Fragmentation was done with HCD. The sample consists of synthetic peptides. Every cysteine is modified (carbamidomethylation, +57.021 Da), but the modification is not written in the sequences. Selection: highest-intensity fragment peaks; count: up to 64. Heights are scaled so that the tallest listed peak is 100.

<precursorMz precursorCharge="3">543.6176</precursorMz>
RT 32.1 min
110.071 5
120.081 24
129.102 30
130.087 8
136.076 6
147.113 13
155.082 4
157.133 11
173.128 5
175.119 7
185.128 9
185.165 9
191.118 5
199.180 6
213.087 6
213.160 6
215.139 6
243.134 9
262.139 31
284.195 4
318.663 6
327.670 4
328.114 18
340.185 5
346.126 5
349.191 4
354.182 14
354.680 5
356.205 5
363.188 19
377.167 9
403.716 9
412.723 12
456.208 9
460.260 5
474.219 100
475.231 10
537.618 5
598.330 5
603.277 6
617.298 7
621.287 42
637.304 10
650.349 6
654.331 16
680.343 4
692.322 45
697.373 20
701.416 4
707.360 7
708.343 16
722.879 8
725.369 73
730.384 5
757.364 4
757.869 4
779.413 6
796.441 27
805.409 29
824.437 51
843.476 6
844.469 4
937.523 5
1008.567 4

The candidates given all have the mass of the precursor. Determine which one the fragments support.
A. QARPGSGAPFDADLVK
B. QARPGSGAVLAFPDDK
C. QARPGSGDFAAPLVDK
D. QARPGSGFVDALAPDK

Best fit: B

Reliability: 0.99
Peaks accounted for: 120.081 is imm F | 129.102 is y1-H2O | 130.087 is y1-NH3 | 147.113 is y1 | 155.082 is int PG | 157.133 is int LA-CO | 185.128 is int LA | 185.165 is int VL-CO | 213.087 is int PD | 213.160 is int VL | 262.139 is y2 | 284.195 is int AVL | 318.663 is b7-H2O++ | 327.670 is b7++ | 328.114 is int PDD | 354.182 is b8-H2O++ | 356.205 is b3 | 363.188 is b8++ | 377.167 is y3 | 403.716 is b9-H2O++ | 412.723 is b9++ | 456.208 is y4-H2O | 460.260 is b10-H2O++ | 474.219 is y4 | 537.618 is parent-H2O+++ | 603.277 is y5-H2O | 621.287 is y5 | 637.304 is b7-NH3 | 654.331 is b7 | 692.322 is y6 | 697.373 is a8 | 707.360 is b8-H2O | 708.343 is b8-NH3 | 725.369 is b8 | 796.441 is a9 | 805.409 is y7 | 824.437 is b9 | 937.523 is b10 | 1008.567 is b11